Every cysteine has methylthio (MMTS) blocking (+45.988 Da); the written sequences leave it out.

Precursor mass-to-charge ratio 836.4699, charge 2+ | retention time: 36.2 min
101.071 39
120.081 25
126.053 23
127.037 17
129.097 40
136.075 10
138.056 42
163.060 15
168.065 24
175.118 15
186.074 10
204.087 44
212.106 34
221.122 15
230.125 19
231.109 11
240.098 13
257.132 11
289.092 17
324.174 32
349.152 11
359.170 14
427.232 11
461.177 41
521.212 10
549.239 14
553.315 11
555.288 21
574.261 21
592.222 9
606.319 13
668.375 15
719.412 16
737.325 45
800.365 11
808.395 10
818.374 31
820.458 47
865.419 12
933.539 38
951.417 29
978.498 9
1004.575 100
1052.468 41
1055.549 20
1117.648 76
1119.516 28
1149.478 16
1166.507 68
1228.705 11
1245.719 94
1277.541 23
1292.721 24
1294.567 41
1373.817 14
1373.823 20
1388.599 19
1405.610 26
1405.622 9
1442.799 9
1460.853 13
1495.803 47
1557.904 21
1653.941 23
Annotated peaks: 175.118 y1 +R, 606.319 y6, 719.412 y7 +L, 820.458 y8 +T, 933.539 y9 +I, 1004.575 y10 +A, 1117.648 y11 +I, 1245.719 y12 +Q, 1373.817 y13 +K, 1460.853 y14 +S, 1557.904 y15 +P, 212.106 b2 +NP, 427.232 b4 +SK, 555.288 b5 +Q, 668.375 b6 +I, 1228.705 y12-NH3, 1292.721 b13-NH3, 101.071 immonium Q
Plausible peptides:
* NPSKQIAITLAATSTR (0.99)
Theoretical neutral mass: 1670.9315 Da
Intensity explained: 37%
Bond coverage: 11 of 15
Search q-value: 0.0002
From protein: Vitellogenin (EOD39_12989, A0A662YPP2)
Position in protein: 1295-1310
Precursor neutral mass: 1670.925 Da
Residues whose order the peaks leave open: A11-T15

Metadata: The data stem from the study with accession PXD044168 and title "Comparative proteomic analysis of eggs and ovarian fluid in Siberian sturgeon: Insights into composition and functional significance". The sample was obtained from Acipenser baerii. The enzyme used for digestion was trypsin. Acquisition was done on Orbitrap Exploris 480.